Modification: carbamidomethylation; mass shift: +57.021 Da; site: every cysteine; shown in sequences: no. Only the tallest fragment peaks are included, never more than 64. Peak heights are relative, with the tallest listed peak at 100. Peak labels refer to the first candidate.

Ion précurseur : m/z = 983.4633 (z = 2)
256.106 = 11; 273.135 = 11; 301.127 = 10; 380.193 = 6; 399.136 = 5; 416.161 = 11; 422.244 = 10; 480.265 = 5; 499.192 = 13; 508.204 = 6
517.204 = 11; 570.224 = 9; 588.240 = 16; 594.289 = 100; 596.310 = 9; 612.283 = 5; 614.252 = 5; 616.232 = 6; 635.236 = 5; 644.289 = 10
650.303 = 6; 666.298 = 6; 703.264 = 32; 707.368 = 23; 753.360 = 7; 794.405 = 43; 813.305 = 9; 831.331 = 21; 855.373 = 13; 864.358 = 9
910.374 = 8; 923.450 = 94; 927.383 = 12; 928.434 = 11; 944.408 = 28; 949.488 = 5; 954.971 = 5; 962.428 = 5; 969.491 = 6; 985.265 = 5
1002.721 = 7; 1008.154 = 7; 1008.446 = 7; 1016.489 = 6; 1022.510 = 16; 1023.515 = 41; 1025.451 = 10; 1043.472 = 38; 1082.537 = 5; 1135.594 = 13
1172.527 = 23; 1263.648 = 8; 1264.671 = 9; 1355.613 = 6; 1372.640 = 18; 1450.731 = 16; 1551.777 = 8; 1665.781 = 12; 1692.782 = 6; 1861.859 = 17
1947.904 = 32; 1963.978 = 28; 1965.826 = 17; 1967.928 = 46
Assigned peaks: 422.244 y3 +FQK, 594.289 y5 +N(+0.98)G, 707.368 y6 +I, 794.405 y7 +S, 923.450 y8 +E, 1022.510 y9 +V, 1135.594 y10 +L, 1263.648 y11 +Q, 1665.781 y15, 301.127 b2 +NW, 416.161 b3 +D, 517.204 b4 +T, 588.240 b5 +A, 703.264 b6 +D, 831.331 b7 +Q, 944.408 b8 +L, 1043.472 b9 +V, 1172.527 b10 +E, 1372.640 b12 +SI, 399.136 b3-NH3, 499.192 b4-H2O, 570.224 b5-H2O, 813.305 b7-H2O, 927.383 b8-NH3, 1025.451 b9-H2O, 1355.613 b12-NH3, 273.135 a2
Likeliest peptide: NWDTADQLVESIN(+0.98)GFQK (good)
Mods: deamidation on N13
Chemical formula: C86H128N22O31
Calculated mass: 1964.9116 Da
Mass error: +0.2 ppm
Explained intensity: 60%
Bond coverage: 12 of 16
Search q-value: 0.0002
Residues the ladder does not order: N1-W2, N13-G14, F15-K17

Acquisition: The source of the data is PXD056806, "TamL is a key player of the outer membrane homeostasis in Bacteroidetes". The sample derives from Flavobacterium johnsoniae. Experimental condition: medium: CYE medium. Protease used: trypsin. The instrument in this experiment was timsTOF Pro.